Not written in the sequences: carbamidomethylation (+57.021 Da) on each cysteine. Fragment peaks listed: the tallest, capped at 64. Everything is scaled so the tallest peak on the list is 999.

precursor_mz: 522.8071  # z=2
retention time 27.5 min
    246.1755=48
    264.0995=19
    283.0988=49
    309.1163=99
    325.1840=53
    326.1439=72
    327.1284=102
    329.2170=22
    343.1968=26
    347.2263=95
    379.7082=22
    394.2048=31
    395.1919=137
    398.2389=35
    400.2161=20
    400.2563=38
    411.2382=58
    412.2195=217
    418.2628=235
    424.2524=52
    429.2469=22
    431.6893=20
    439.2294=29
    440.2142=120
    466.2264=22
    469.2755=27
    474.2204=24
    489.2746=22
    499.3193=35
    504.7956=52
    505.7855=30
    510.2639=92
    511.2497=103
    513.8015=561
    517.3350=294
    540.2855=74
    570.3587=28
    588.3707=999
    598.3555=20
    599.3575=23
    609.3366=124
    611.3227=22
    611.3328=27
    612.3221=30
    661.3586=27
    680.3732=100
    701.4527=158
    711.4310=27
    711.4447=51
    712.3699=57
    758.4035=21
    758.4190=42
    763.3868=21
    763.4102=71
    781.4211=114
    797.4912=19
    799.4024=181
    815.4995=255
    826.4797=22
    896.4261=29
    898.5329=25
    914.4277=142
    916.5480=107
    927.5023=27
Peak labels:
347.2263 y3 +TVK
418.2628 y4 +A
517.3350 y5 +V
588.3707 y6 +A
701.4527 y7 +I
815.4995 y8 +N
916.5480 y9 +T
329.2170 y3-H2O
400.2563 y4-H2O
499.3193 y5-H2O
570.3587 y6-H2O
797.4912 y8-H2O
898.5329 y9-H2O
326.1439 b3-H2O
327.1284 b3-NH3
439.2294 b4-H2O
440.2142 b4-NH3
510.2639 b5-H2O
511.2497 b5-NH3
609.3366 b6-H2O
680.3732 b7-H2O
781.4211 b8-H2O
513.8015 prec-H2O 2+
343.1968 int. AVAT
398.2389 int. NIAV
400.2161 int. TNIA
Peptide call: QTNIAVATVK (0.99)
Mods: none; Formula: C45H81N13O15; Calculated monoisotopic mass: 1043.5975 Da; Error: +2.0 ppm; Species: Candidatus Lokiarchaeum
Probable co-eluting peptide: MDSTAVYMK, charge 2, m/z 523.24; its peaks: y4 540.2855, y5 611.3227, y6 712.3699, y7 799.4024, y8 914.4277

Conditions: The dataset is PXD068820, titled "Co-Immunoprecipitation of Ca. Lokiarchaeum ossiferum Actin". The origin of the sample is Candidatus Lokiarchaeum ossiferum. Experimental condition: material: formaldehyde-crosslinked cell lysate; treatment: anti-Lokiactin antibody pull-down; extract: immunoprecipitation, on-bead digest. Digestion was done with trypsin. Data acquired on timsTOF HT.